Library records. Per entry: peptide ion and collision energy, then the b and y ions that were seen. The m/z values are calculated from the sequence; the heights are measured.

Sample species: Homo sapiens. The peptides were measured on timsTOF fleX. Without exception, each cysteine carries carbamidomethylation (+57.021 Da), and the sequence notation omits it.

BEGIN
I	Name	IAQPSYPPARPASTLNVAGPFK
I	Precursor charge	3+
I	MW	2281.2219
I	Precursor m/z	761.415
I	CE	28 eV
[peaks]
985.528 [100] [y19²⁺]
497.272 [55] [b5]
1085.076 [55] [y21²⁺]
811.954 [53] [y16²⁺]
660.335 [42] [b6]
946.505 [41] [b19²⁺]
541.293 [41] [b10²⁺]
763.428 [38] [y15²⁺]
937.002 [37] [y18²⁺]
313.187 [36] [b3]
679.383 [28] [y13²⁺]
832.941 [24] [b16²⁺]
1437.749 [14] [b14]
1201.658 [6] [y12]
END

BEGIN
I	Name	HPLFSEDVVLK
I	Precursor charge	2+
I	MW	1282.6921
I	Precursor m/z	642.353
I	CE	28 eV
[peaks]
1024.510 [100] [b9]
359.265 [97] [y3]
789.435 [91] [y7]
235.119 [88] [b2]
260.197 [65] [y2]
582.303 [64] [b5]
936.504 [62] [y8]
1049.588 [52] [y9]
1146.641 [37] [y10]
826.373 [29] [b7]
495.271 [26] [b4]
711.346 [24] [b6]
END

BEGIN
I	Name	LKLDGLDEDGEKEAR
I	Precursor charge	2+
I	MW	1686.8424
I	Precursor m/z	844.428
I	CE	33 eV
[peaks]
689.358 [100] [y6]
804.385 [97] [y7]
1048.454 [97] [y9]
246.156 [81] [y2]
503.294 [71] [y4]
470.297 [64] [b4]
375.199 [57] [y3]
END

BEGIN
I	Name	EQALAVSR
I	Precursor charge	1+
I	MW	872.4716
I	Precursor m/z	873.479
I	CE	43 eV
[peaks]
513.267 [100] [b5]
612.335 [100] [b6]
329.146 [69] [b3]
744.436 [68] [y7]
432.257 [56] [y4]
545.341 [18] [y5]
END

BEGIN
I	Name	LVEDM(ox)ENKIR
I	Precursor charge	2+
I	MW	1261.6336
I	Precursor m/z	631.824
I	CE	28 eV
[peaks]
342.202 [100] [b3]
416.298 [96] [y3]
659.383 [93] [y5]
806.419 [91] [y6]
1050.488 [54] [y8]
921.446 [47] [y7]
1088.529 [16] [b9]
END